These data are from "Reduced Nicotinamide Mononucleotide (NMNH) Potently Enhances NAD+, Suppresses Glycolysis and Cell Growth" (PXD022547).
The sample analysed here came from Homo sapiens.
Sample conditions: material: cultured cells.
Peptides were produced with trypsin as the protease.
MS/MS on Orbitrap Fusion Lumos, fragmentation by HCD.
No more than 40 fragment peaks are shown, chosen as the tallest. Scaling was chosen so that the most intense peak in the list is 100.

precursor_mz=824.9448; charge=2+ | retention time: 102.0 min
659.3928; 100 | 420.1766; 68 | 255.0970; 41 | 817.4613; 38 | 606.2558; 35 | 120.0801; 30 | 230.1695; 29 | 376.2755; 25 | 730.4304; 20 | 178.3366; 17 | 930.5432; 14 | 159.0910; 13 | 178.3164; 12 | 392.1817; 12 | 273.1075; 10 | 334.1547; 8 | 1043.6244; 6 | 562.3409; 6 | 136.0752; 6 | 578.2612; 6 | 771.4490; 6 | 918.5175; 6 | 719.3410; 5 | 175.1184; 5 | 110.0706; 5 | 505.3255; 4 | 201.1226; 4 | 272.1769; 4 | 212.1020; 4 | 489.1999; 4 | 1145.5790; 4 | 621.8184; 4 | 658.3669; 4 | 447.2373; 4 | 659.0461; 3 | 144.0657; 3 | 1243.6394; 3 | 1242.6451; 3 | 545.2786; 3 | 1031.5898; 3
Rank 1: [Acetyl]-TEFWLISAPGEK[TMT6plex]
Probability: 99%
Modified residues: acetylation on the N-terminus and a TMT 6/10/11-plex tag on K12
Formula: C75[13C]4H118N15[15N]O22
Calculated mass: 1647.8711 Da
Backbone bonds with an ion: 10 of 11
Protein match: V-type proton ATPase subunit C 1 (ATP6V1C1, P21283)
Location: 2-13
Species: Homo sapiens
Measured neutral mass: 1647.875 Da
Fragment assignments:
immonium F 120.08
b1 144.07
immonium W 159.09
internal IS 201.12
tag ion 230.17
b2-H2O 255.10
b2 273.11
internal FW 334.15
y1 376.28
a3 392.18
b3 420.18
internal FWL 447.24
y3 562.34
a4 578.26
b4 606.26
y4 659.39
b5 719.34
y5 730.43
y6 817.46
y7 930.54
y8 1043.62